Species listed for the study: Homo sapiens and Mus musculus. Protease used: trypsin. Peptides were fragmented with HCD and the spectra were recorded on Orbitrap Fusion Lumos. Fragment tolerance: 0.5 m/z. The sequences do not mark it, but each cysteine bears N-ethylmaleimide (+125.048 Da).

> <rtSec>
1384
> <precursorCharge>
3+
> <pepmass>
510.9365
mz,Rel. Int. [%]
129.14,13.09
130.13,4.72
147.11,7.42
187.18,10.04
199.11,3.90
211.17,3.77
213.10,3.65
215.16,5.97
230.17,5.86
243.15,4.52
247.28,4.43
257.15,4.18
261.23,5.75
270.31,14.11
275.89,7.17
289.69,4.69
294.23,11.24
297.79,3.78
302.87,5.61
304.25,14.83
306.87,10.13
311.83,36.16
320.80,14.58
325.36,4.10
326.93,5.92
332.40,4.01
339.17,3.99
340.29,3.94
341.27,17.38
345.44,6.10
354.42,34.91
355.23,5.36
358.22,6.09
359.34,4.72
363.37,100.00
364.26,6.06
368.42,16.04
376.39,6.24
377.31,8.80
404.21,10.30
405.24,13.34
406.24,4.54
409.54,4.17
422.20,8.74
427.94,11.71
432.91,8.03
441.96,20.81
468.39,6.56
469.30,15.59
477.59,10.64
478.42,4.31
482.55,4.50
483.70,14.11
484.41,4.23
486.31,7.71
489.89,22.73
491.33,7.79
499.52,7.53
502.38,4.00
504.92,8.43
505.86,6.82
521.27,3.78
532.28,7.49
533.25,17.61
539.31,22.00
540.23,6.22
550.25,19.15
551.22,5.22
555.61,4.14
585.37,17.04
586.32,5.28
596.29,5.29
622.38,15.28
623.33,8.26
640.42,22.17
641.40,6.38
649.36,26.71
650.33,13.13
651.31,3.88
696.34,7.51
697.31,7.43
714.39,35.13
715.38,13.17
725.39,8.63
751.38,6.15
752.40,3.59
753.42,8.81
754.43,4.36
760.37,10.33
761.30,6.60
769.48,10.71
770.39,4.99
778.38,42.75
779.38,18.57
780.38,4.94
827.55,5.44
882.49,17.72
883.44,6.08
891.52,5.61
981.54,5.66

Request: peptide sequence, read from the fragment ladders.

Precursor record: m/z 510.9365 | charge 3+ | neutral mass 1529.788 Da.

y ladder, read from the C-terminal end, beginning with water plus a proton (19.018):
y1 147.11: +128.09 = K/Q
y2 294.23: +147.12 = tentatively F, or M(+15.99)
y3 422.20: +127.97 = K/Q
y4 550.25: +128.05 = K/Q
y5 649.36: +99.11 = V
y6 778.38: +129.02 = E
y7 891.52: +113.14 = L/I
MH+ exceeds the last y ion by 639.27, corresponding to an unread stretch

From the N-terminus, the b series, with one proton (1.007) as its origin:
b ion 199.11: +198.10 = possibly P + T, or V + V (order not shown)
b ion 539.31: +340.20 = an unread stretch
b ion 640.42: +101.11 = T
b ion 753.42: +113.00 = L/I
b ion 882.49: +129.07 = E
b ion 981.54: +99.05 = V

Together the steps give (198.10 Da)(340.20 Da)TLEV(K/Q)(K/Q)(147.12 Da)(K/Q), with each open stretch written as its mass. Any L could be I.

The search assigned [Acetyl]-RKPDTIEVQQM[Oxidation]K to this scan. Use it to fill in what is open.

198.10 = [Acetyl]-R (calculated 198.112)
340.20 = KPD (calculated 340.175)
147.12 = M[Oxidation] (calculated 147.035)
Its calculated mass is 1529.787 Da, and the precursor gives 1529.788.

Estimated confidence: 85%
Fragment ions:
y(1)-H2O: 129.14
y(1): 147.11
b(1): 199.11
b(4)++: 270.31
y(2): 294.23
b(5)-H2O++: 311.83
b(5)++: 320.80
b(6)-H2O++: 368.42
b(6)++: 377.31
y(3)-H2O: 404.21
y(3)-NH3: 405.24
y(3): 422.20
b(7)-H2O++: 432.91
b(7)++: 441.96
b(8)++: 491.33
precursor-H2O+++: 504.92
b(4)-H2O: 521.27
y(4)-H2O: 532.28
y(4)-NH3: 533.25
b(4): 539.31
b(4) isotope: 540.23
y(4): 550.25
y(4) isotope: 551.22
b(5)-H2O: 622.38
b(5): 640.42
b(5) isotope: 641.40
y(5): 649.36
y(5) isotope: 650.33
b(6): 753.42
b(6) isotope: 754.43
y(6)-H2O: 760.37
y(6)-H2O isotope: 761.30
y(6): 778.38
y(6) isotope: 779.38
b(7): 882.49
b(7) isotope: 883.44
y(7): 891.52
b(8): 981.54